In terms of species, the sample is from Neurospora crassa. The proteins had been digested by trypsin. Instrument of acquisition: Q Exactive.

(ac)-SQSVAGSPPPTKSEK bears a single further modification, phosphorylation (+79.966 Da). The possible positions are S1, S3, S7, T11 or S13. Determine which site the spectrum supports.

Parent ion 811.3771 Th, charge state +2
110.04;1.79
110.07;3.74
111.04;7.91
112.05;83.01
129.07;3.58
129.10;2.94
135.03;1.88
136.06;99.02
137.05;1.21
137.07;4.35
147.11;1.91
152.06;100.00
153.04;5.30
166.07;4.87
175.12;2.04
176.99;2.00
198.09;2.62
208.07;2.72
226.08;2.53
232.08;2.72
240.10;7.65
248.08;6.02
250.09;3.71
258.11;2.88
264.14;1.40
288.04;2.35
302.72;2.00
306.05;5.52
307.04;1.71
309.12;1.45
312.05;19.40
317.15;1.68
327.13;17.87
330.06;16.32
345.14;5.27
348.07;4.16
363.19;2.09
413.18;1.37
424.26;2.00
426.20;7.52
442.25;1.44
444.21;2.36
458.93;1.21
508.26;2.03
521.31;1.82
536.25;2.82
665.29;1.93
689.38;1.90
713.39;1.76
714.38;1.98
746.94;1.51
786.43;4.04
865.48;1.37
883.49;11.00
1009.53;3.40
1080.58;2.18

A modification at S7 accounts for b3 at 345.14 and b4 at 444.21, whereas one at S3 does not. It is S7, and not T11, that fits y6 at 689.38, y7 at 786.43 and y8 at 883.49. It is S7, and not S1, that fits b2 at 258.11, b3 at 345.14 and b4 at 444.21. It is on S7, making the peptide (ac)-SQSVAGS(ph)PPPTKSEK.

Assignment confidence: 99%
What each peak is:
- 129.10: y1-H2O
- 147.11: y1
- 240.10: b2-H2O
- 258.11: b2
- 317.15: a3
- 327.13: b3-H2O
- 345.14: b3
- 363.19: y3
- 426.20: b4-H2O
- 442.25: y8++
- 444.21: b4
- 665.29: b13-NH3++
- 689.38: y6
- 786.43: y7
- 865.48: y8-H2O
- 883.49: y8
- 1009.53: y10-H3PO4
- 1080.58: y11-H3PO4